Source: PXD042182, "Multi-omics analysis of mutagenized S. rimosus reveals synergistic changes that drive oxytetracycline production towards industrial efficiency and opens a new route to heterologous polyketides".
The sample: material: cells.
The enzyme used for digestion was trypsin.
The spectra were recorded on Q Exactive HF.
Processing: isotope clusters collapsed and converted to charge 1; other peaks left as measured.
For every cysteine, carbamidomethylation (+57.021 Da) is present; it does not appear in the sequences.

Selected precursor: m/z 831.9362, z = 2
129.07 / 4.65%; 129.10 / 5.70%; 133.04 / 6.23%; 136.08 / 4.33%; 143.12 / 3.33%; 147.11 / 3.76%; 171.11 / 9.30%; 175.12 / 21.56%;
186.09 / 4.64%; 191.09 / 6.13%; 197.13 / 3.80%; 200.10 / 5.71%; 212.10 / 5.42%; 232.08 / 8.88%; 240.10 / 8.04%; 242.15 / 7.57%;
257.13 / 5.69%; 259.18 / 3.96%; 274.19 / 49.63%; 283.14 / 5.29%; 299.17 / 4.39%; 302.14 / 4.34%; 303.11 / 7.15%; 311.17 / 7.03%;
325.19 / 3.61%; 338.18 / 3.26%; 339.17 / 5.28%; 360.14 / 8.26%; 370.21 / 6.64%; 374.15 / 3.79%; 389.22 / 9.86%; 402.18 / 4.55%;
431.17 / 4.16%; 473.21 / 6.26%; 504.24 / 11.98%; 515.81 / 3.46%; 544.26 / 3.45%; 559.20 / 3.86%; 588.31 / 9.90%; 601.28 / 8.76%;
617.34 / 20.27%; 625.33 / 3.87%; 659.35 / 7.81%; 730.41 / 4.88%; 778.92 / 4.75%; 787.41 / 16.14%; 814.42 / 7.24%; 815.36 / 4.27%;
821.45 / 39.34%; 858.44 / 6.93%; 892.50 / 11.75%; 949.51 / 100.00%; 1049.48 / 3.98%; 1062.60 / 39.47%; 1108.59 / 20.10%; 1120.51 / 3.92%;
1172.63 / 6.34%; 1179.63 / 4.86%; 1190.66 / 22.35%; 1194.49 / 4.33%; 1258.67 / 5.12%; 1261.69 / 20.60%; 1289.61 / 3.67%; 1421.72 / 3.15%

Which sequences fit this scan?
VAACAQIGAPVTSVYR [99%]

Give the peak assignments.
* 129.07 = internal GA
* 133.04 = immonium C(cam)
* 136.08 = immonium Y
* 143.12 = a2
* 171.11 = b2
* 175.12 = y1
* 197.13 = internal PV
* 200.10 = internal AQ
* 232.08 = internal AC
* 242.15 = b3
* 299.17 = internal QIG
* 303.11 = internal AAC
* 325.19 = internal GAPV
* 338.18 = y2
* 360.14 = internal CAQ
* 370.21 = internal AQIG
* 374.15 = internal AACA
* 402.18 = b4
* 431.17 = internal ACAQ
* 473.21 = b5
* 601.28 = b6
* 625.33 = y5
* 821.45 = y7
* 892.50 = y8
* 949.51 = y9
* 1062.60 = y10
* 1190.66 = y11
* 1261.69 = y12
* 1421.72 = y13

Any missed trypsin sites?
Zero.

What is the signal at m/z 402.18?
For m/z 402.18, the assignment is b4: the first 4 residues (VAAC), charge 1+.